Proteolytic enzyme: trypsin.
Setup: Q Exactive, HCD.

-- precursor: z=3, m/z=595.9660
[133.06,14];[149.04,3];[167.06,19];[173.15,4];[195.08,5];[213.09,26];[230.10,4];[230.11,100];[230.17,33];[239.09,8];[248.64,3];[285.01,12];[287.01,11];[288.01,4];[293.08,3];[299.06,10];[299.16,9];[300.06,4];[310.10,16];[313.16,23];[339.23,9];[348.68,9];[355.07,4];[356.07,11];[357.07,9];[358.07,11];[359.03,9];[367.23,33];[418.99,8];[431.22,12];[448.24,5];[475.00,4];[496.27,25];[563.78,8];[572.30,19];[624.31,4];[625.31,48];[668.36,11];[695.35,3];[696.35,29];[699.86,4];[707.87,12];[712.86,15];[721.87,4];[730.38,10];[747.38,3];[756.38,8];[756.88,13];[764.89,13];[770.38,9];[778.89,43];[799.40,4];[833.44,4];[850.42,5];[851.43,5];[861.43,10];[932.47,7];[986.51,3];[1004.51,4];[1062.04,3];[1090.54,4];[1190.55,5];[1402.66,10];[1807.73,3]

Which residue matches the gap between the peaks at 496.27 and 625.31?
The spacing comes out at 129.04. That corresponds to glutamate (E), residue mass 129.04.

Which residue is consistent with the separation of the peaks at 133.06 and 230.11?
The difference is 97.05, which corresponds to proline (P), residue mass 97.05.

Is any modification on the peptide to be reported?
Reportable modification: yes; a TMT 6/10/11-plex tag on the N-terminus.

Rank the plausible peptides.
[TMT6plex]-HEEAPGHRPTTNPN
Est. probability: 99%

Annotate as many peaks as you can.
230.11 y2 | 625.31 b3 | 778.89 b12²⁺ | 367.23 b1 | 230.17 intact tag | 696.35 b4 | 213.09 y2-NH3 | 496.27 b2 | 313.16 b3²⁺ | 572.30 b8²⁺ | 712.86 b11-H2O²⁺ | 133.06 y1 | 668.36 a4 | 770.38 b12-NH3²⁺ | 348.68 b4²⁺ | 339.23 a1 | 563.78 b8-NH3²⁺ | 448.24 int PGHR | 851.43 b6 isotope | 850.42 b6 | 721.87 b11²⁺ | 1090.54 y10 | 799.40 y7 | 248.64 b2²⁺

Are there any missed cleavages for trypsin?
Zero missed sites.